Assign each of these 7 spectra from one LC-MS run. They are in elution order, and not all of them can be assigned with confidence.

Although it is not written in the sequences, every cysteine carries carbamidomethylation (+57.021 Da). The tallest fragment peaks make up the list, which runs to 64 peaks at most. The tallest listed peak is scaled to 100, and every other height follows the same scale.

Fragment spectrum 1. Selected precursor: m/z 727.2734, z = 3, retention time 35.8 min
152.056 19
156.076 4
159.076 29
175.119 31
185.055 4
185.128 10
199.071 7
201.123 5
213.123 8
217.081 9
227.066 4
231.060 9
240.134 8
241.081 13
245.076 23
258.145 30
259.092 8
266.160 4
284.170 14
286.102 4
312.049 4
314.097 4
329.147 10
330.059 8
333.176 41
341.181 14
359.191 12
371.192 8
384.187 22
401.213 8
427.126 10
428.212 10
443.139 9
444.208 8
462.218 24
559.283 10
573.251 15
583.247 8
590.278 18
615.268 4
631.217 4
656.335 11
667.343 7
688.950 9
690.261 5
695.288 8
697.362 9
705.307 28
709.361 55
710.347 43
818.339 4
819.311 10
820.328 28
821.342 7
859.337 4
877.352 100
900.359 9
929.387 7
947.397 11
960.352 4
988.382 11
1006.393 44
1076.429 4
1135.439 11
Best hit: TGVTSTS(+79.97)DSEEEGDDQEGEK, probability 40% / TGVTSTSDS(+79.97)EEEGDDQEGEK, probability 30% / TGVTS(+79.97)TSDSEEEGDDQEGEK, probability 10% / TGVTST(+79.97)SDSEEEGDDQEGEK, probability 10%
Localization is not certain.
Fragment assignments (best match):
877.352: y8
1006.393: y9
333.176: y3
258.145: b3
159.076: b2
820.328: y7
705.307: y6
462.218: y4
590.278: y5
573.251: y5-NH3
341.181: b4-H2O
241.081: EE-H2O internal
359.191: b4
947.397: b10-H3PO4
988.382: y9-H2O
1135.439: y10
428.212: b5-H2O
217.081: SE internal
231.060: DD internal
259.092: EE internal
240.134: b3-H2O
444.208: y4-H2O
199.071: SE-H2O internal
201.123: VT internal
1076.429: b11-H3PO4
859.337: y8-H2O

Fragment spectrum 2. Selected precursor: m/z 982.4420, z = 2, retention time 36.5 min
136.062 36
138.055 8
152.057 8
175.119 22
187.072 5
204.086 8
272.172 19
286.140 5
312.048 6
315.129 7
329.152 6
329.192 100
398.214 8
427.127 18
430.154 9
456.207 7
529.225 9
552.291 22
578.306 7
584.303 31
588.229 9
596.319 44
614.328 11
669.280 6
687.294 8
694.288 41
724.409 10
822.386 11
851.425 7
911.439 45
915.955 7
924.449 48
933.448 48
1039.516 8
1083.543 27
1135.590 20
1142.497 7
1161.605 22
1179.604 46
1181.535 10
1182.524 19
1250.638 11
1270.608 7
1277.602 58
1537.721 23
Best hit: VGEQDSAPTQEKPTS(+79.97)PGR, probability 99%
Elemental formula: C77H127N24O34P
Monoisotopic mass: 1962.8684 Da
Order taken from the database: V1-E3, Q4-D5, S6-A7, P8-E11, P13-S15, P16-G17
Fragment assignments:
329.192: y3
933.448: precursor-H3PO4(2+)
1179.604: y11-H3PO4
596.319: y6-H3PO4
694.288: y6
584.303: PTQEK internal
1537.721: b15-H3PO4
175.119: y1
822.386: y7
1250.638: y12-H3PO4
724.409: y7-H3PO4
529.225: b5
430.154: GEQD internal
398.214: y4-H3PO4
687.294: b7
315.129: GEQ internal
456.207: PTQE internal
1142.497: b11
669.280: b7-H2O
286.140: b3
187.072: GE internal

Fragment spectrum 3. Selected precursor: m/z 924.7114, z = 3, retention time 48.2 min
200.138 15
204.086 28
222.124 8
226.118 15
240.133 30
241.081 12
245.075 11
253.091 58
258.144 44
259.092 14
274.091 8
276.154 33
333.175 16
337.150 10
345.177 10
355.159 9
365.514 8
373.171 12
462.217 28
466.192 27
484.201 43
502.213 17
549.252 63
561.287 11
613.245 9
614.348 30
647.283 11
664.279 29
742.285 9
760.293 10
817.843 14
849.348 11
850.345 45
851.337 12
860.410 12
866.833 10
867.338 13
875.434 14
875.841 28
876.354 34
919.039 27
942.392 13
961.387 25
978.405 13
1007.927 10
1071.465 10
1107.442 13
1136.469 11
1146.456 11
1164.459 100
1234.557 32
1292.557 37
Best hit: EDKEEEEGENYQKGEQGEDGSEEK, probability 99%
Elemental formula: C110H166N30O54
Monoisotopic mass: 2771.1166 Da
Order taken from the database: E1-D2, G8-Q12, G17-E18, G20-E22, E23-K24
Fragment assignments:
1164.459: y11
549.252: y5
850.345: y8
258.144: y2-H2O
484.201: b4-H2O
1292.557: y12
276.154: y2
664.279: y6
919.039: precursor-NH3(3+)
961.387: y9-NH3
502.213: b4
259.092: EE internal
942.392: y17(2+)
1107.442: y10
978.405: y9
241.081: EE-H2O internal
373.171: b3
1146.456: y11-H2O
245.075: b2
760.293: b6
345.177: a3
613.245: b5-H2O
742.285: b6-H2O
355.159: b3-H2O

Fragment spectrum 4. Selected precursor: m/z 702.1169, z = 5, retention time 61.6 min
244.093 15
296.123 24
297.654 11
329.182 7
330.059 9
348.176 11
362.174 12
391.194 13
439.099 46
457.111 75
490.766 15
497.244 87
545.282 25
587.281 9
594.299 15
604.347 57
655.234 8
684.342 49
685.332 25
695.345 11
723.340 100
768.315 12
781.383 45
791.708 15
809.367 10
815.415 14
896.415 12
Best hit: AGRPDPEPSEPSKEGQESSDRQPPS(+79.97)PPGPEER, probability 50% / another sequence or form, probability 50%
Fragment assignments:
723.340: b7
497.244: b5
684.342: y6
781.383: y7
594.299: b6
391.194: y7(2+)
362.174: b7(2+)
896.415: b17(2+)
297.654: b6(2+)
695.345: a7
587.281: y5

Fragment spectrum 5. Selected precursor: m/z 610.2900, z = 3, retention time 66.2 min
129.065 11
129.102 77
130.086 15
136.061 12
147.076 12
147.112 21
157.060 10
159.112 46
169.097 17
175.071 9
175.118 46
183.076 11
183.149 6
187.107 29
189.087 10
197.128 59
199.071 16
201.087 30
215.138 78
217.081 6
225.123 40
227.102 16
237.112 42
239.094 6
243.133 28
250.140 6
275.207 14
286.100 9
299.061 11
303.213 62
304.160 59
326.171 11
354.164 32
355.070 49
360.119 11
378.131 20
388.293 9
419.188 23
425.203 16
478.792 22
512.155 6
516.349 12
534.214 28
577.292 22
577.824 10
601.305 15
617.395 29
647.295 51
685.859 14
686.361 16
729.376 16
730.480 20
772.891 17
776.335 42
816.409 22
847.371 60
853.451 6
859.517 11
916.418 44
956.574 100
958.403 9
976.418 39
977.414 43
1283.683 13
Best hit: VSSSSES(+79.97)EPELTQLKK, probability 80% / VSSSS(+79.97)ESEPELTQLKK, probability 20%
Localization is not certain.
Fragment assignments (best match):
956.574: y8
129.102: y1-H2O
159.112: a2
187.107: b2
617.395: y5
478.792: y8(2+)
816.409: y15-H3PO4(2+)
147.112: y1
730.480: y6
772.891: y14-H3PO4(2+)
169.097: b2-H2O
729.376: y13-H3PO4(2+)
686.361: y12-H3PO4(2+)+i
130.086: y1-NH3
685.859: y12-H3PO4(2+)
275.207: y2
1283.683: y11-H3PO4
516.349: y4
859.517: y7
577.824: y10-H3PO4(2+)
388.293: y3
Likely interfering peptide: ELEAELDDER, 2+, precursor 609.78. Ions: y1 175.118, b2 243.133, y2 304.160, y3 419.188, y4 534.214, y5 647.295, y6 776.335, y7 847.371, y8 976.418

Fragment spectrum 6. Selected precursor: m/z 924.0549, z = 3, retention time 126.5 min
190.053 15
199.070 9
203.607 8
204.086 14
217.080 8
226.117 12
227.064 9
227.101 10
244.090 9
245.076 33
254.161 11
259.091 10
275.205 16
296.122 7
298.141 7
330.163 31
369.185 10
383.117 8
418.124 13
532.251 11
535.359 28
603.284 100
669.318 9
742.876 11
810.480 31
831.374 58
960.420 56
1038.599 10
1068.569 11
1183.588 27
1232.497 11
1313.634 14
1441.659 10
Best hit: RPDYAPMESS(+79.97)DEEDEEFQFIKK, probability 60% / RPDYAPMES(+79.97)SDEEDEEFQFIKK, probability 40%
Localization is not certain.
Fragment assignments (best match):
603.284: b5
831.374: b7
960.420: b8
245.076: DE internal
810.480: y6
535.359: y4
1183.588: y9
275.205: y2
1068.569: y8
254.161: b2
532.251: b4
369.185: b3
259.091: EE internal
1441.659: y11
227.064: DE-H2O internal
199.070: ES-H2O internal
217.080: ES internal

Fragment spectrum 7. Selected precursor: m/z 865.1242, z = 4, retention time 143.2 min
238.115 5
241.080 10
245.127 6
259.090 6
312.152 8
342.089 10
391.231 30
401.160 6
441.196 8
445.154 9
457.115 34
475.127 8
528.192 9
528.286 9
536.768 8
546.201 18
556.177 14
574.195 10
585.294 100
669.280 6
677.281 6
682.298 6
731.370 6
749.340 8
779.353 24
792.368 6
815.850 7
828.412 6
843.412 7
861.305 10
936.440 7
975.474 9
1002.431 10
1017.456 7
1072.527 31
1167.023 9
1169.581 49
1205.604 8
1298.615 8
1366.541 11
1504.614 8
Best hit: EDDDVIVNKPHVS(+79.97)DEEEEEPPFYHHPFK, probability 90%
Elemental formula: C151H214N37O55P
Monoisotopic mass: 3456.4824 Da
Order taken from the database: E1-D4, I6-E18, Y23-H24, P26-K28
Fragment assignments:
585.294: y9(2+)
1169.581: y9
457.115: b4-H2O
1072.527: y8
391.231: y3
779.353: PPFYHH internal
546.201: a5
241.080: EE-H2O internal
342.089: b3-H2O
574.195: b5
445.154: DDDV internal
975.474: y7
528.286: y4
475.127: b4
1298.615: y10
536.768: y8(2+)
245.127: PF internal
828.412: y6
259.090: EE internal

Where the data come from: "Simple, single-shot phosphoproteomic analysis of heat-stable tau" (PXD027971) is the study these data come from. The study covers Macaca mulatta and Rattus norvegicus. The sample: material: dorsolateral prefrontal cortex; time: 19.5 years of age; age group: aged, low tau phosphorylation; extract: heat-stable fraction, TiO2 phosphopeptide enrichment. Protease for the digest: trypsin. Analysis was carried out on Q Exactive.